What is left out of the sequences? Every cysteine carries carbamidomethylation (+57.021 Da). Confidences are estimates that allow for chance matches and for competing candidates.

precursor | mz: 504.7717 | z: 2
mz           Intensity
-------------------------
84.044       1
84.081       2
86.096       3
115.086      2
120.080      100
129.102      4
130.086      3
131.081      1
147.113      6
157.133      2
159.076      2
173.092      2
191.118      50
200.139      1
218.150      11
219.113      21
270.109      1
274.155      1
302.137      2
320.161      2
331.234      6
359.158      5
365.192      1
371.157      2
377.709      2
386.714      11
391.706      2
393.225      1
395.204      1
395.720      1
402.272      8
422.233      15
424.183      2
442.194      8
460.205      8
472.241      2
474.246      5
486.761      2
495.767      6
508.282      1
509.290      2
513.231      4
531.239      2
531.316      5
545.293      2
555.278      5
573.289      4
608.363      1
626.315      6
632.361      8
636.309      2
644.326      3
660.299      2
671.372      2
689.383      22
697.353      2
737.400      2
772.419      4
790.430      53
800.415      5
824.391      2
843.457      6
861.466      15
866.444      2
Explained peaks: {"y1": 147.113, "y2": 218.150, "y3": 331.234, "y4": 402.272, "y5": 531.316, "y6": 632.361, "y7": 689.383, "y8": 790.430, "y8^2": 395.720, "y9": 861.466, "b2": 219.113, "b3": 320.161, "y1-H2O": 129.102, "y1-NH3": 130.086, "y2-H2O": 200.139, "y7-H2O": 671.372, "y8-H2O": 772.419, "y8-H2O^2": 386.714, "y9-H2O": 843.457, "y9-H2O^2": 422.233, "b7-H2O": 660.299, "a2": 191.118, "prec-H2O^2": 495.767, "int(TG-CO)": 131.081, "int(TG)": 159.076, "int(AT)": 173.092, "int(TEA)": 302.137, "int(GTEA)": 359.158, "imm E-H2O": 84.044, "imm K-NH3": 84.081, "imm L/I": 86.096, "imm F": 120.080}
ID: FATGTEAIAK
Confidence in the match: 99%
Modifications: none
Monoisotopic mass: 1007.5288 Da
Share of listed intensity explained: 81%
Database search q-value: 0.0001
From protein: Phosphoglycerate kinase (KIW84_010283, A0A9D5B9J8)
Position in protein: 406-415
Organism: Pisum sativum
Order not shown by the fragments: none

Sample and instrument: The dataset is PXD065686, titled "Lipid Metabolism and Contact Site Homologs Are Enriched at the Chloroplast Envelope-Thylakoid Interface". Sample source (organism): Lathyrus oleraceus. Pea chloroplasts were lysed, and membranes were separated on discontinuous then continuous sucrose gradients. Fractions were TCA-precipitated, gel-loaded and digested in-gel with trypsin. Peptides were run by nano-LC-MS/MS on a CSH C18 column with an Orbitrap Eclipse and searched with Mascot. Sample details: material: chloroplast membrane fraction; extract: sucrose gradient membrane fraction, in-gel tryptic digest. Protease: trypsin. Which instrument? Orbitrap Eclipse.